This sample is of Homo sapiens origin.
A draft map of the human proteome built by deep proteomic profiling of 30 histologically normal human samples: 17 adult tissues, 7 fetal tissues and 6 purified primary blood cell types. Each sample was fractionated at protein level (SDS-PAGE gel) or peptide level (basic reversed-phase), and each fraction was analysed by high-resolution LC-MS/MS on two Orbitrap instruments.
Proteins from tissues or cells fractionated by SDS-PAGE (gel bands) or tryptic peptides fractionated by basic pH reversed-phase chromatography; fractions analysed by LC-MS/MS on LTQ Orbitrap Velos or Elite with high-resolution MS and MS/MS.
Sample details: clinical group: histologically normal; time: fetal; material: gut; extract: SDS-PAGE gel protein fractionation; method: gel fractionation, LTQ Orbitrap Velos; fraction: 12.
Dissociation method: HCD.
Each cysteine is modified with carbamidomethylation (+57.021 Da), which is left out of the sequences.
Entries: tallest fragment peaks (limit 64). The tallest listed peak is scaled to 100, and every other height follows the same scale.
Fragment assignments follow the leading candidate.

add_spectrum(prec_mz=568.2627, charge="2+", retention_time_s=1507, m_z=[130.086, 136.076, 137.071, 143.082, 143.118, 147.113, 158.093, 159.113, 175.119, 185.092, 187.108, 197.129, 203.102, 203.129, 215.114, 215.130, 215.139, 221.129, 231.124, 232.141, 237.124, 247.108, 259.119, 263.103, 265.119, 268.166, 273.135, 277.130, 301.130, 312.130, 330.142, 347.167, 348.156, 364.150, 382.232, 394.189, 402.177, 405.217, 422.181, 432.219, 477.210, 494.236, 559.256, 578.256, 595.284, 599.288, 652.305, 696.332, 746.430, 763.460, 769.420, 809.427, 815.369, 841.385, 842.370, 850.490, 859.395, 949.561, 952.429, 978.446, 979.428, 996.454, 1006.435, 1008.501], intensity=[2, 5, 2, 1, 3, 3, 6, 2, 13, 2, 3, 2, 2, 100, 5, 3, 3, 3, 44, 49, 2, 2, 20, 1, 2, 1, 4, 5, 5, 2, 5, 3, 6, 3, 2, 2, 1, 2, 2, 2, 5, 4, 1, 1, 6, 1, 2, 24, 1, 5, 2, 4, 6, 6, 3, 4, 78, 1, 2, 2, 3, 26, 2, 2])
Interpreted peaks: 175.119 y1, 232.141 y2, 347.167 y3, 494.236 y4, 595.284 y5, 696.332 y6, 859.395 y7, 996.454 y8, 277.130 b2, 158.093 y1-NH3, 215.114 y2-NH3, 330.142 y3-NH3, 477.210 y4-NH3, 578.256 y5-NH3, 841.385 y7-H2O, 842.370 y7-NH3, 978.446 y8-H2O, 979.428 y8-NH3, 259.119 b2-H2O, 422.181 b3-H2O, 559.256 p-H2O 2+, 185.092 internal-TT-H2O, 203.102 internal-TT, 237.124 internal-YT-CO, 247.108 internal-YT-H2O, 263.103 internal-FD, 265.119 internal-YT, 273.135 internal-HY-CO, 301.130 internal-HY, 364.150 internal-TFD, 402.177 internal-HYT, 136.076 Imm-Y
Candidates, best first:
1) [+42.0106]-PHYTTFDGR 99%
Precursor mass error: +1.3 ppm
Explained intensity: 57%
Bonds covered: 8 of 8
Measured neutral mass: 1134.511 Da